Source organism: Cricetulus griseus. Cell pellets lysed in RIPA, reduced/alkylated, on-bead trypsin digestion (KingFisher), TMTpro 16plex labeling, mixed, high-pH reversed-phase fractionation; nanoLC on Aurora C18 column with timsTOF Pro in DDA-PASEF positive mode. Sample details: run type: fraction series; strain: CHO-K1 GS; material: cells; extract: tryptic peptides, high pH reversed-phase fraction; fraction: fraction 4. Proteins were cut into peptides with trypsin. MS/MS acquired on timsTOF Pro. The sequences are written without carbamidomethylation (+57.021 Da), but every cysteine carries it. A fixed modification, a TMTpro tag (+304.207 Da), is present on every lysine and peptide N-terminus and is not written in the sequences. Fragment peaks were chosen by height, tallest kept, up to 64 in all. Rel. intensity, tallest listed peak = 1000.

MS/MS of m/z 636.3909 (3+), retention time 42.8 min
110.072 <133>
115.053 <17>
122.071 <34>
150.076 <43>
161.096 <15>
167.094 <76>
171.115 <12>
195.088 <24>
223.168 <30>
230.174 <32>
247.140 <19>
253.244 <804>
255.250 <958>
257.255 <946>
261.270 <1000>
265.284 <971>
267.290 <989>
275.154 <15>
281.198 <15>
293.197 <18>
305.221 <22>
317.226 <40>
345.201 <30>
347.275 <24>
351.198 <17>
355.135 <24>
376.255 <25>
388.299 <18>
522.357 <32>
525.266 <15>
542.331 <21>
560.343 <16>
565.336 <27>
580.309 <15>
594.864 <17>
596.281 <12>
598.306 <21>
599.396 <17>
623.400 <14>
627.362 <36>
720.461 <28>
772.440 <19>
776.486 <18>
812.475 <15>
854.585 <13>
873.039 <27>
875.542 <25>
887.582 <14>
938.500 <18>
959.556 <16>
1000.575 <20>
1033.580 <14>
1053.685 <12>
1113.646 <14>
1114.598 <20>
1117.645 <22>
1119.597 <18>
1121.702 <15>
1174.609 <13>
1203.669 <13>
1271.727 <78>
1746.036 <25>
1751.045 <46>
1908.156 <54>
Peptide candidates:
  AGHGAGKPTAK (90%)
Modifications: only the fixed ones
Molecular formula: C66[13C]21H146N18[15N]6O22
Intensity explained: 4%
Backbone bonds with an ion: 5 of 10
Measured neutral mass: 1906.151 Da
Order taken from the database: G2-G4, A5-K7, A10-K11
Peaks accounted for: 522.357: y2 | 623.400: y3 | 720.461: y4 | 376.255: b1 | 627.362: b4 | 542.331: a3 | 110.072: imm(H)